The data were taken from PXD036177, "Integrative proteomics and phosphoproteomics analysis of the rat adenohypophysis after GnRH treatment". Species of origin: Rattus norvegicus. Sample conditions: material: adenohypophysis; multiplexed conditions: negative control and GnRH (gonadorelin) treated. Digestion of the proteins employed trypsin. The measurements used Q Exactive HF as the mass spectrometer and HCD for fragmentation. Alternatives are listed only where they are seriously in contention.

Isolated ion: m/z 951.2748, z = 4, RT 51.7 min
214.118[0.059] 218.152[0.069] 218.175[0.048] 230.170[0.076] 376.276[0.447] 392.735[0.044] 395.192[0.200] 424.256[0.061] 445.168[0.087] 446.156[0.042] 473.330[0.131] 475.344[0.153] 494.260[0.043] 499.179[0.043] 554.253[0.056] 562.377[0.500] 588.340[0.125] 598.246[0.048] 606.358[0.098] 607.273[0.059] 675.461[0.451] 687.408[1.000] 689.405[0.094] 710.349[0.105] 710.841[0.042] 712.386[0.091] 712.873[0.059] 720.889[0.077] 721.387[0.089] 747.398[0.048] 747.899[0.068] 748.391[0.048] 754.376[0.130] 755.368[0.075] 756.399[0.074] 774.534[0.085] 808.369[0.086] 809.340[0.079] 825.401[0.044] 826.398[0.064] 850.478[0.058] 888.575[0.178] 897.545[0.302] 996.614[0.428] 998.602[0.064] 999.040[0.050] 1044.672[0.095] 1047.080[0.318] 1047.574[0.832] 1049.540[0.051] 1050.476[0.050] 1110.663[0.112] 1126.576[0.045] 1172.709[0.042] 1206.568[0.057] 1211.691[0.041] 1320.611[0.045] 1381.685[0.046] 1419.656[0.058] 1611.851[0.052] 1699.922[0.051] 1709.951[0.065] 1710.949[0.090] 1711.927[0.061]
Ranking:
1. (tmt)-MNIVPIVNTNDAVVPPAEPNSDLQGVNVISVK(tmt) - 90%
Molecular formula: C162[13C]8H283N41[15N]2O52S
Monoisotopic mass: 3801.0752 Da
Explained intensity: 58%
Cleavages seen: 13 of 31
Protein match: Delta-1-pyrroline-5-carboxylate synthase (Aldh18a1, A0A8I6AAN3)
Residues: 213-244
Species: Rattus norvegicus
Precursor neutral mass: 3801.070 Da
Fragment matches: 214.12 = internal VN | 230.17 = intact tag | 376.28 = y1 | 395.19 = internal PPAE | 424.26 = internal NIVP | 445.17 = internal NTND | 475.34 = y2 | 562.38 = y3 | 588.34 = b3 | 675.46 = y4 | 687.41 = b4 | 774.53 = y5 | 888.58 = y6 | 897.55 = b6 | 996.61 = b7 | 1044.67 = y8 | 1047.08 = y18 2+ | 1110.66 = b8 | 1709.95 = b14 | 1710.95 = b14 isotope